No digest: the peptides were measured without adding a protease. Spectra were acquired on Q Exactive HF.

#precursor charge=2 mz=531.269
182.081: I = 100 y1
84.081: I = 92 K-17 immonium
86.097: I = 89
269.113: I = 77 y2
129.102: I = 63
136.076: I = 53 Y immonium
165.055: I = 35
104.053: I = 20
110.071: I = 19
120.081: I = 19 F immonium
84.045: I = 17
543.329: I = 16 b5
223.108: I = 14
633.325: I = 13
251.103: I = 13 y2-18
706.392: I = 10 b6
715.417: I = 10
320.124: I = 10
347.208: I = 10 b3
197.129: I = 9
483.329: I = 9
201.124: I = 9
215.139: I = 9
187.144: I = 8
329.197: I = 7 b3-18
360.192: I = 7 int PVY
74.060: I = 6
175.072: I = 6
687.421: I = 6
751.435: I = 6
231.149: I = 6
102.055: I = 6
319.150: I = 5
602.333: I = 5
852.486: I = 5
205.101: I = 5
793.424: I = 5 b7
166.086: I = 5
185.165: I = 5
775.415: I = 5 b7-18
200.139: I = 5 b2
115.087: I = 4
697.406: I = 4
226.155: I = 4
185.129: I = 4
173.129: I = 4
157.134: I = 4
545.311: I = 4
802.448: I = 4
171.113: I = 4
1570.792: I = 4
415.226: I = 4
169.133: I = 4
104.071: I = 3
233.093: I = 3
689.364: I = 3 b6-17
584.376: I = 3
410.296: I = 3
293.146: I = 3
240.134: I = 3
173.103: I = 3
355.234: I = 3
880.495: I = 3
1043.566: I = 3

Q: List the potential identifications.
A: KAFPVYSSY [99%]

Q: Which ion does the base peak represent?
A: m/z 182.081: y1, the last residue (Y), charge 1+.